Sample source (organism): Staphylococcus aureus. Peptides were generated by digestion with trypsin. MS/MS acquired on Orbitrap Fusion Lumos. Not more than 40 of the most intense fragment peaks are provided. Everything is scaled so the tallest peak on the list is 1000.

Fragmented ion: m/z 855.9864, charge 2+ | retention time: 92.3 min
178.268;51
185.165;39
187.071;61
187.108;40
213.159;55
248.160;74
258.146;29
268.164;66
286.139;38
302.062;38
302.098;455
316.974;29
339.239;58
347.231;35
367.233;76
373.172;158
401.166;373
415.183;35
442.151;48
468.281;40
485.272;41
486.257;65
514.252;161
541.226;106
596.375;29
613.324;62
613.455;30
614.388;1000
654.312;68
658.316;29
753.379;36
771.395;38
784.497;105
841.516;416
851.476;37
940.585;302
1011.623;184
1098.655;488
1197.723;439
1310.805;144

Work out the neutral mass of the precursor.
1709.958 Da, found by subtracting 1.00728 from the m/z and multiplying the difference by 2.

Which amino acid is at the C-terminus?
Lysine, K.

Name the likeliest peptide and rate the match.
DADVIVSAVGK(+42.01)PGLVTK (confidence 0.90)

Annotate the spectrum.
248.160  y2
347.231  y3
614.388  y6
784.497  y7
841.516  y8
940.585  y9
1011.623  y10
1098.655  y11
1197.723  y12
1310.805  y13
187.071  b2
302.098  b3
401.166  b4
514.252  b5
613.324  b6
771.395  b8
596.375  y6-H2O
753.379  b8-H2O
373.172  a4
486.257  a5
185.165  int(VI-CO)
187.108  int(VS)
213.159  int(VI)
258.146  int(VSA)
268.164  int(K(+42.01)P)
286.139  int(ADV)
367.233  int(PGLV)
468.281  int(PGLVT)

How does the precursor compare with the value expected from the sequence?
A theoretical m/z of 855.9855 puts the error at +1.1 ppm.

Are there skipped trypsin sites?
Missed cleavages: none.

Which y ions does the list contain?
y2, y3, y6, y7, y8, y9, y10, y11, y12 and y13.